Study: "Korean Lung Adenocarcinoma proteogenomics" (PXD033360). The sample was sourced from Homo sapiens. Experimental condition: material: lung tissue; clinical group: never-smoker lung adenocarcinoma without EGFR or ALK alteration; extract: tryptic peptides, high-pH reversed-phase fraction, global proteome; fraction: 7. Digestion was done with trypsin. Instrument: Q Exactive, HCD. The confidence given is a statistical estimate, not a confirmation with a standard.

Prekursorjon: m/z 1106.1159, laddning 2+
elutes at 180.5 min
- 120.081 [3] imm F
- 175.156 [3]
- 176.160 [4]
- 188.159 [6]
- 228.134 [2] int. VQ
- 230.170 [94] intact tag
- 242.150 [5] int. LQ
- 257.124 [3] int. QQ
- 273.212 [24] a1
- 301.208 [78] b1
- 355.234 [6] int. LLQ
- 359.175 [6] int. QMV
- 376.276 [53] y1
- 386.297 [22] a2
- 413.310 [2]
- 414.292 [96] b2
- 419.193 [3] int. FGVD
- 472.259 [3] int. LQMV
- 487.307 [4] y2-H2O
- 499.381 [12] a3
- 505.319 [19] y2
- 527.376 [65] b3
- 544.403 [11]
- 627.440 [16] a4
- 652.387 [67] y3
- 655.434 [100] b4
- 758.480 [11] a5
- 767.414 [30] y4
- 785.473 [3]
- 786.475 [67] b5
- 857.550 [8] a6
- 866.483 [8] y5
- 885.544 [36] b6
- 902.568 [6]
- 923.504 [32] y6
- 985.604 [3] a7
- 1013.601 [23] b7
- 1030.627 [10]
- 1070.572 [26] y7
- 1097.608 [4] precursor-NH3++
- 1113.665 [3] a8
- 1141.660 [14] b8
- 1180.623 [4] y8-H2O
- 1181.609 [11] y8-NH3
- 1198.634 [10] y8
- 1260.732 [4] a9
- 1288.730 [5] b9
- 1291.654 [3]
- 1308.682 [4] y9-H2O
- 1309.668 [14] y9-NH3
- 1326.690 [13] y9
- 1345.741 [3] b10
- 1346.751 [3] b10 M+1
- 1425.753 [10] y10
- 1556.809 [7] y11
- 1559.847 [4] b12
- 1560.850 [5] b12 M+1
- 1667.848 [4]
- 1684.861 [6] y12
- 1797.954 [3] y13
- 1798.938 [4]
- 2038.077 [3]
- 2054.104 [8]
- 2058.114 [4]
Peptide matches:
1. (+229.16)-ALLQMVQQFGVDFEK(+229.16), almost certain, 99%
Molecular formula: C96[13C]8H165N21[15N]2O27S | Calculated monoisotopic mass: 2210.2175 Da | Intensity explained: 94% | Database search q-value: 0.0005 | Species: Homo sapiens | Precursor neutral mass: 2210.217 Da